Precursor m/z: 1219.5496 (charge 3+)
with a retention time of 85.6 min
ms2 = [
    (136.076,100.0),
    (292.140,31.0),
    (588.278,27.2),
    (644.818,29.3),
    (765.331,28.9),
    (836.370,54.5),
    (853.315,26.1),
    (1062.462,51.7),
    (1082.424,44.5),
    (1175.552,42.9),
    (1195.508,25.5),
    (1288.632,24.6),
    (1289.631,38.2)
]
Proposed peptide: H(cam)PYFYAPELLYYAEQYNEILTQC(cam)C(cam)AEADK
Confidence: 25%
Close rivals: (cam)-HPYFYAPELLYYAEQYNEILTQC(cam)C(cam)AEADK (15%)
Measured neutral mass: 3655.627 Da
Fragment ions, taking the likeliest candidate:
| m/z | ion |
|---|---|
| 853.315 | y7 |
| 1082.424 | y9 +TQ |
| 1195.508 | y10 +L |
| 292.140 | b2 +H(cam)P |
| 765.331 | b5 +YFY |
| 836.370 | b6 +A |
| 1062.462 | b8 +PE |
| 1175.552 | b9 +L |
| 588.278 | b9^2 |
| 1288.632 | b10 +L |
| 644.818 | b10^2 |
| 136.076 | imm(Y) |
| 1289.631 | b10 13C |

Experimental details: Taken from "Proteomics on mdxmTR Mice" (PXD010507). In terms of species, the sample is from Mus musculus. Sample details: strain: mdxmTR; material: skeletal muscle. The proteins underwent trypsin digestion. Spectra from Q Exactive.